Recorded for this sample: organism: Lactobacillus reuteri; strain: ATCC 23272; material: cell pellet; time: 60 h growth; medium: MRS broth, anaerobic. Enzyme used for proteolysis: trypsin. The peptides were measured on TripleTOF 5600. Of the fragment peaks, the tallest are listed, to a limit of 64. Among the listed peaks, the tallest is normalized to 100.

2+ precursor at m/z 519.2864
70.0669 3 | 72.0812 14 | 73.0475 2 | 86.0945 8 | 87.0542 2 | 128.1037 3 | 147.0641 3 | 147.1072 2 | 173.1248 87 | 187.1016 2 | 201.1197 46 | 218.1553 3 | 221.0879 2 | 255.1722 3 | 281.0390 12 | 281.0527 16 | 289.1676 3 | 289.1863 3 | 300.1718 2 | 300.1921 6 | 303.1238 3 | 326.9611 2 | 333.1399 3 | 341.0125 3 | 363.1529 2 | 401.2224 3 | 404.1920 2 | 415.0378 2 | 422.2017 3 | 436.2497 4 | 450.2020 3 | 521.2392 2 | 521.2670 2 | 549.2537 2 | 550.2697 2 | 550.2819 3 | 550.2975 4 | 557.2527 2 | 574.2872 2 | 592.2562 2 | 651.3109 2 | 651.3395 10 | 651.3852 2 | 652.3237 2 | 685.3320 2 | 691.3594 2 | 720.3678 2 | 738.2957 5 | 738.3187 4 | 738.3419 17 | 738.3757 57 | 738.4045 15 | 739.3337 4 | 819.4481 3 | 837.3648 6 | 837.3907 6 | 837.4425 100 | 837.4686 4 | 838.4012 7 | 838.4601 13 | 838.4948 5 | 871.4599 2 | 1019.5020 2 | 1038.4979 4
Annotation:
ion	m/z
Imm-V	72.0812
Imm-L/I	86.0945
Imm-N	87.0542
y1	147.1072
a2	173.1248
b2	201.1197
y2	218.1553
y3	289.1863
b3	300.1921
int. STN	303.1238
int. NFAA	404.1920
y4	436.2497
int. STNF	450.2020
y5	550.2975
y6	651.3395
y7-H2O	720.3678
y7	738.3757
y8-H2O	819.4481
y8	837.4425
y8 isotope	838.4601
Top hit: SIVSTNFAAK [0.99]
PTMs: none
Theoretical neutral mass: 1036.5553 Da
Precursor mass error: +2.8 ppm
Protein match: Phosphoglucomutase (Lreu_0380, A5VIH5)
Position in protein: 356-365
Species: Limosilactobacillus reuteri
Residues whose order the peaks leave open: S1-I2